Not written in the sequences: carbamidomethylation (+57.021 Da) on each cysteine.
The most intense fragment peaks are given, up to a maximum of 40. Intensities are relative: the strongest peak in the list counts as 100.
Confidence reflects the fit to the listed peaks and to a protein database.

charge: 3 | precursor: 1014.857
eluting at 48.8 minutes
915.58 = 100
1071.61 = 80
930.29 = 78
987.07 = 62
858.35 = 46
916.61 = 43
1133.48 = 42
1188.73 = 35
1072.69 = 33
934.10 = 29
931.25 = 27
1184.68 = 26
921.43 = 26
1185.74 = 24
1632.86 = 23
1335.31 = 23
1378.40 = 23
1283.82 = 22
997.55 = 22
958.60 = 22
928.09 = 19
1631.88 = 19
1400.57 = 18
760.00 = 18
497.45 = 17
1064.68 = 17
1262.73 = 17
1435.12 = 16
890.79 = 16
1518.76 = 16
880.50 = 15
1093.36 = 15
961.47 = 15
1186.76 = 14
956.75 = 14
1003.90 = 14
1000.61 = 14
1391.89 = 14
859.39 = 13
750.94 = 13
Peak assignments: 858.35 is y9 | 915.58 is y10 | 1071.61 is y12 | 1184.68 is y13 | 1133.48 is y23(2+) | 1335.31 is y26(2+) | 890.79 is y26(3+) | 1518.76 is b13 | 760.00 is b13(2+) | 1631.88 is b14 | 880.50 is b15(2+) | 930.29 is b16(2+) | 1064.68 is b19(2+) | 1093.36 is b20(2+) | 1435.12 is b28(2+) | 997.55 is y11-NH3 | 1283.82 is y14 or b25-H2O(2+) | 859.39 is y9 iso1 | 916.61 is y10 iso1 | 1072.69 is y12 iso1 | 1185.74 is y13 iso1 | 1632.86 is b14 iso1
Hits:
1. MLEFEQGFNHLATLKVIGVGGGGNNAVNR - very likely, 90%
Chemical formula: C133H212N40O40S; Matched intensity: 64%; Bonds covered: 10 of 28

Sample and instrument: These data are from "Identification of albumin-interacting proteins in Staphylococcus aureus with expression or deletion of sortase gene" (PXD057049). The origin of the sample is Staphylococcus aureus. Sample details: genotype: wild type; treatment: albumin bait; extract: albumin pull-down. Proteins were proteolysed with trypsin. Run on LTQ Orbitrap Elite, fragmented with CID. Fragment tolerance: 0.5 m/z.